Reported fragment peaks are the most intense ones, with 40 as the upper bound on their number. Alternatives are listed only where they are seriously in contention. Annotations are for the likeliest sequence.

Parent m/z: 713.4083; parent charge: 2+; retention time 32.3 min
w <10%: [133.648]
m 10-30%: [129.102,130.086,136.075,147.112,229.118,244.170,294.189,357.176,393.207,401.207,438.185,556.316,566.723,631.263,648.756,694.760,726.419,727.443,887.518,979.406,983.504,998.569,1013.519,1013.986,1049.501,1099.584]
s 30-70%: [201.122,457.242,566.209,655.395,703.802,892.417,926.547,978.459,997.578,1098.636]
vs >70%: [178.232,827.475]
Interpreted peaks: 556.316 is y5, 655.395 is y6 +V, 726.419 is y7 +A, 827.475 is y8 +T, 926.547 is y9 +V, 997.578 is y10 +A, 1098.636 is y11 +T, 229.118 is b2 +EV, 201.122 is a2
Putative IDs:
#1 EVVTAVTAVVPANR 0.99
Modifications: none
Chemical formula: C62H108N18O20
Share of listed intensity explained: 32%
Bonds covered: 8 of 13
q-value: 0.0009
Precursor neutral mass: 1424.802 Da

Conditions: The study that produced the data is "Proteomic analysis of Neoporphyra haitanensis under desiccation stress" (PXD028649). Organism: Pyropia haitanensis. Freeze-dried thalli lysed in SDT buffer, acetone-precipitated, trypsin-digested, desalted; peptides fractionated and analysed by nano-LC (Easy-nLC 1200, PepMap C18) MS/MS on an Orbitrap Fusion Lumos; label-free quantification. Sample conditions: material: thalli; treatment: hydrated (control). The sample was digested using trypsin. The spectra come from Orbitrap Fusion Lumos, and fragmentation was by HCD.